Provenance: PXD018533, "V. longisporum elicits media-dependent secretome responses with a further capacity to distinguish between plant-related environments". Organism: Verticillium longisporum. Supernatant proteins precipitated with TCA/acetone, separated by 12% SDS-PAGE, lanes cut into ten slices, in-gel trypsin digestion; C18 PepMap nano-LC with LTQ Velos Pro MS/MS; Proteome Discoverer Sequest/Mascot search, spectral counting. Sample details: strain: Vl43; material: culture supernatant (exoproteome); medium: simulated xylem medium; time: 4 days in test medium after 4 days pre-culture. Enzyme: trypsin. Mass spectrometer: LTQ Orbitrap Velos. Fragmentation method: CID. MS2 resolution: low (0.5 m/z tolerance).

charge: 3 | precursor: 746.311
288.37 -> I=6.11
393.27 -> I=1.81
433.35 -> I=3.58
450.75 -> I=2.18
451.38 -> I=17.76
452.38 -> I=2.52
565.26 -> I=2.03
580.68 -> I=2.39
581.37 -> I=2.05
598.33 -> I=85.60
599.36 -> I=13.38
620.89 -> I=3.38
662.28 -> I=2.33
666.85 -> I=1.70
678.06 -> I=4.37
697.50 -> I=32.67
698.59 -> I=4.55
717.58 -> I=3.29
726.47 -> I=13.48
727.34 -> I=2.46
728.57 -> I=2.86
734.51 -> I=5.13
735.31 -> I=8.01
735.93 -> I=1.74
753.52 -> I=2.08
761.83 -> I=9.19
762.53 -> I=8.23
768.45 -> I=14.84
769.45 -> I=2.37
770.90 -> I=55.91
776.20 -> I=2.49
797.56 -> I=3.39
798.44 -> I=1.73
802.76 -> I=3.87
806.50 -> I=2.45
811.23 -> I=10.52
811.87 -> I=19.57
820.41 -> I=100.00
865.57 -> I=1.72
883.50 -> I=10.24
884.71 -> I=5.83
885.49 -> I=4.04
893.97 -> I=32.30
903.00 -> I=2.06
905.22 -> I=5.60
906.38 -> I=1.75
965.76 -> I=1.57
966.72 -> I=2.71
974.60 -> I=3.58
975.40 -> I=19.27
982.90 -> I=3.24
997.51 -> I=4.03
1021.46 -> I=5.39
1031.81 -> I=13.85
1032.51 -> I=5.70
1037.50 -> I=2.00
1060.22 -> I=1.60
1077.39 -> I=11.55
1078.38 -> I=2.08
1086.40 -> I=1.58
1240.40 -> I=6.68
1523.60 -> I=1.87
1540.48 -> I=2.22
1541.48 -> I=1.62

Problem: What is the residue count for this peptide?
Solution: 21 residues in total.

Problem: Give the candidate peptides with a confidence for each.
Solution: GSGAC(+57.02)GGDNEGDYNDAVFYLR
Assignment confidence: firm

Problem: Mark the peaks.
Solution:
288.37	y2
451.38	y3
598.33	y4
697.50	y5
768.45	y6
883.50	y7
997.51	y8
903.00	y16^2
982.90	y17^2
662.28	b8
776.20	b9
905.22	b10
1077.39	b12
1240.40	b13
620.89	b13^2
735.31	b15^2
1540.48	b16
770.90	b16^2
820.41	b17^2
893.97	b18^2
975.40	b19^2
1031.81	b20^2
726.47	b15-18^2
761.83	b16-18^2
811.23	b17-18^2
452.38	y3 13C
599.36	y4 13C
698.59	y5 13C
769.45	y6 13C
906.38	b10 13C
1078.38	b12 13C
1541.48	b16 13C

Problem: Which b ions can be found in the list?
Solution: b8, b9, b10, b12, b13, b15, b16, b17, b18, b19 and b20.

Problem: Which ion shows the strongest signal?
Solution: The identity of the m/z 820.41 peak is b17^2: the first 17 residues (GSGACGGDNEGDYNDAV), charge 2+.